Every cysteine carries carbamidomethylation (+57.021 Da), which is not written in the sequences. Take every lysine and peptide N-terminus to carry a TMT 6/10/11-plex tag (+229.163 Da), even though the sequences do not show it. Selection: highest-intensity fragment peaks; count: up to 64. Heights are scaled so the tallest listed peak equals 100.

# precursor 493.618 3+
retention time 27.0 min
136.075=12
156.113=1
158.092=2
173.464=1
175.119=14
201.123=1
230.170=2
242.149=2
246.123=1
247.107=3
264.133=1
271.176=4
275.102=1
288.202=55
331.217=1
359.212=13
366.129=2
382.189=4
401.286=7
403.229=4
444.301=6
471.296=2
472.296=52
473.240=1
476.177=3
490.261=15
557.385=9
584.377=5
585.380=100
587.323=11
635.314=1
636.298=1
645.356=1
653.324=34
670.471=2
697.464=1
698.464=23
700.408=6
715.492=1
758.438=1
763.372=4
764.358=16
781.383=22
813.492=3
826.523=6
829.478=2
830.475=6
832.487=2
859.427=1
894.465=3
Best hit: ELLIQYSDIR (confidence 99%)
PTMs: only the fixed ones; Elemental formula: C64[13C]4H112N15[15N]O20; Monoisotopic mass: 1477.8343 Da; Bond coverage: 9 of 9; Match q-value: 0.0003; Protein match: Glucanase (CTHT_0050750, G0SD43); Location: 235-244; Organism: Chaetomium thermophilum
Identified fragments: Imm-Y at 136.075; y1-NH3 at 158.092; y1 at 175.119; whole tag at 230.170; internal-IQ at 242.149; y2-NH3 at 271.176; y2 at 288.202; a1 at 331.217; b1 at 359.212; internal-YSD at 366.129; y6-H2O++ at 382.189; y3 at 403.229; a2 at 444.301; b2 at 472.296; y4 at 490.261; a3 at 557.385; b3 at 585.380; y5-H2O at 635.314; y5-NH3 at 636.298; y5 at 653.324; a4 at 670.471; b4 at 698.464; y6-H2O at 763.372; y6-NH3 at 764.358; y6 at 781.383; b5 at 826.523; y7 at 894.465

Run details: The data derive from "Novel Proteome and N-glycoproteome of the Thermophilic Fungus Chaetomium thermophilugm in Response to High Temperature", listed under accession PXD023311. Sample species: Thermochaetoides thermophila. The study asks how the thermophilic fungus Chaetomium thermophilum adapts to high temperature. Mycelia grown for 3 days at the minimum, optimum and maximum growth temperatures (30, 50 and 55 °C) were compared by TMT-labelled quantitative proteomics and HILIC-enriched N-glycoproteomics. Experimental condition: strain: CGMCC 3.17990; material: mycelium; medium: CCM medium; time: 3 days growth; temperature: 30, 50 and 55 °C mixed in one TMT set; fraction: 4. Protease used: trypsin. Spectra were recorded on Q Exactive Plus using HCD fragmentation.